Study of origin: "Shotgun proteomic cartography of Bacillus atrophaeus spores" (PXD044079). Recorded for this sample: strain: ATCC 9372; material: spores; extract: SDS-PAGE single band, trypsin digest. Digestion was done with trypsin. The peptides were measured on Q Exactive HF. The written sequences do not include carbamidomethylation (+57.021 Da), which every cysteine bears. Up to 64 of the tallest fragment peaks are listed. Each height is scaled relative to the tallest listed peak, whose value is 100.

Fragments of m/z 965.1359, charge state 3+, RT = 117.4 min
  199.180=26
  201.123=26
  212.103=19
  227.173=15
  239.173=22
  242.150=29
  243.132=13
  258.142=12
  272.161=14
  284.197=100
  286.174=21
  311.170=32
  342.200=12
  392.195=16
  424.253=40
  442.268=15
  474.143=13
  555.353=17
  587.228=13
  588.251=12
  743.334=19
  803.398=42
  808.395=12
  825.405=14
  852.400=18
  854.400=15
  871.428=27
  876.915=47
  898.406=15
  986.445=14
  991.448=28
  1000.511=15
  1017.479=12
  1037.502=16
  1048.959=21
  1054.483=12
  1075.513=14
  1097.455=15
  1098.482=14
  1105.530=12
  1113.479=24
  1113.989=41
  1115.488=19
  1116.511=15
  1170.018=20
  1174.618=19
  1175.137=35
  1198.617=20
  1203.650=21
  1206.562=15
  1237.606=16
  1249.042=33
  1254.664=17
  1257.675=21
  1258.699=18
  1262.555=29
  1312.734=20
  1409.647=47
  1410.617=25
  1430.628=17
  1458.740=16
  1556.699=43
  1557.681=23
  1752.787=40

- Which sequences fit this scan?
  GLLLSAIEDNDPVFFFEDKTSYNMK [99%]

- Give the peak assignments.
  284.20 = b3 | 876.92 = y14 2+ | 1409.65 = y11 | 1556.70 = y12 | 1113.99 = y18 2+ isotope | 1752.79 = y14 | 1249.04 = y21 2+ | 1262.56 = y10 | 991.45 = y16 2+ | 871.43 = y7 | 1113.48 = y18 2+ | 1048.96 = y17 2+ | 1170.02 = y19 2+ | 743.33 = y6 | 1115.49 = y9 | 555.35 = b6 | 392.20 = y3 | 854.40 = y7-NH3 | 986.45 = y8 | 1098.48 = y9-NH3 | 474.14 = internal-EDND

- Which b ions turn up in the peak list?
  b3 and b6.

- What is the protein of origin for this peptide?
  Acetoin dehydrogenase E1 component TPP-dependent subunit beta (BATR1942_01645, A0ABM5LTX2), residues 169 to 193.

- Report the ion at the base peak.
  Peak at m/z 284.197, assigned b3: the first 3 residues (GLL), charge 1+.

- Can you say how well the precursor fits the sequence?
  The deviation from the calculated m/z of 965.1370 is -1.1 ppm.